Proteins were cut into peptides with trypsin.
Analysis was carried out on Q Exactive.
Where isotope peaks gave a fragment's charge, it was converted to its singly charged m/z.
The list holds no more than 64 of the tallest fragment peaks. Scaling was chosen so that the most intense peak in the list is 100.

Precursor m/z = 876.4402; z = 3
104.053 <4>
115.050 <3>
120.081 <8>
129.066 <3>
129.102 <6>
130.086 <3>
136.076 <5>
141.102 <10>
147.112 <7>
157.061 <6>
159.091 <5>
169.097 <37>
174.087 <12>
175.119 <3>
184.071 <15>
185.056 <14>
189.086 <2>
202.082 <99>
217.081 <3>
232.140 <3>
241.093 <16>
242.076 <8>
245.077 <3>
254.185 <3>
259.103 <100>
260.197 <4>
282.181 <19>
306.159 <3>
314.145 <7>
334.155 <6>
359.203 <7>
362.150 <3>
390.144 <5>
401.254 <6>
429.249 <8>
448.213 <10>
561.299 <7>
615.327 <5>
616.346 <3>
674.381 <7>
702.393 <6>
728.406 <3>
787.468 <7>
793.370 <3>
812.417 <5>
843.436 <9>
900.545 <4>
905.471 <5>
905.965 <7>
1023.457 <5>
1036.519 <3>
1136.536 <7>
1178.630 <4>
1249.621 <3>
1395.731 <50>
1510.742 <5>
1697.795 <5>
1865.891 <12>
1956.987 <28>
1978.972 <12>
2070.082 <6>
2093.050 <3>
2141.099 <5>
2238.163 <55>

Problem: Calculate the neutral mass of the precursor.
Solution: The expression (m/z − 1.00728) × 3 evaluates to 2626.299 Da.

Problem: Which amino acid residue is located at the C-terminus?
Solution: Residue: lysine (K).

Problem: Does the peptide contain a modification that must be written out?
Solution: Negative.

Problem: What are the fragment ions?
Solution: 259.103 [b3] | 202.082 [b2] | 2238.163 [y18] | 1395.731 [y11] | 169.097 [PA internal] | 1956.987 [y15] | 282.181 [PAI internal] | 241.093 [b3-H2O] | 184.071 [b2-H2O] | 185.056 [b2-NH3] | 1865.891 [b16-NH3] | 174.087 [a2] | 141.102 [PA-CO internal] | 242.076 [b3-NH3] | 429.249 [PAIF internal] | 120.081 [Imm-F] | 147.112 [y1] | 905.965 [y14^2 isotope] | 2070.082 [y16] | 334.155 [FW internal] | 129.102 [y1-H2O] | 1510.742 [y12] | 159.091 [Imm-W] | 905.471 [y14^2] | 615.327 [PAIFW internal] | 136.076 [Imm-Y] | 390.144 [b4] | 812.417 [y13^2] | 2141.099 [y17] | 104.053 [Imm-M] | 260.197 [y2] | 362.150 [a4] | 728.406 [PAIFWL internal] | 130.086 [y1-NH3] | 306.159 [FW-CO internal]

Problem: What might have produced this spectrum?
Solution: NSGMPAIFWLDPYRPHENELIK
Confidence: very strong

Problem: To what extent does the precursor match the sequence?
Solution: theoretical_mz=876.4407; error=-0.6 ppm.